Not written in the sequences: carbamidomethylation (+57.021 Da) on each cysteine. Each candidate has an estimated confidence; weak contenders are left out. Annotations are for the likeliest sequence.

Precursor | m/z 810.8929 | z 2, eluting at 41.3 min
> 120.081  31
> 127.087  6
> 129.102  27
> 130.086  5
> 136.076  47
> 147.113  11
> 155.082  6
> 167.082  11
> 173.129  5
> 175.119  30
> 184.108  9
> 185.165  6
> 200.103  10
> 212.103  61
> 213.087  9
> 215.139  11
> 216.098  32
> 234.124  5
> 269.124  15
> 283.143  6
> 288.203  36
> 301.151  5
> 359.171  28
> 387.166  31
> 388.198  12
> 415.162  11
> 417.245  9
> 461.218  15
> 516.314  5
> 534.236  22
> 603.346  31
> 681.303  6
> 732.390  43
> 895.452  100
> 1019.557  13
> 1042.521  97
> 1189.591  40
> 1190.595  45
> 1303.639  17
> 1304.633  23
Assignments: 895.452 y7; 1042.521 y8; 212.103 internal PN; 136.076 immonium Y; 1190.595 y9 iso1; 732.390 y6; 1189.591 y9; 288.203 y2; 603.346 y5; 120.081 immonium F; 175.119 y1; 359.171 internal PNF; 1304.633 y10 iso1; 1303.639 y10; 269.124 internal GPN; 415.162 b4-NH3; 417.245 y3; 184.108 internal PN-CO; 155.082 internal GP; 127.087 internal GP-CO; 516.314 y4
Interpretation: YGPNFFYESVELR
Certainty: 99%
Molecular formula: C77H105N17O22
Matched intensity: 74%
Protein match: Adenosine 5'-phosphosulfate reductase (cysH, A3DIF8)
Position in protein: 104-116
Species: Acetivibrio thermocellus

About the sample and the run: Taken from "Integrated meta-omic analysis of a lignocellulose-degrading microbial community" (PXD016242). The sample: organism: SEM1b microbial consortium (Ruminiclostridium thermocellum, Coprothermobacter proteolyticus, Methanothermobacter thermautotrophicus and others); material: cells from culture; medium: spruce cellulose medium; time: 13 h. Digestion protease: trypsin. The fragmentation method was HCD, and the measurements were made on Q Exactive.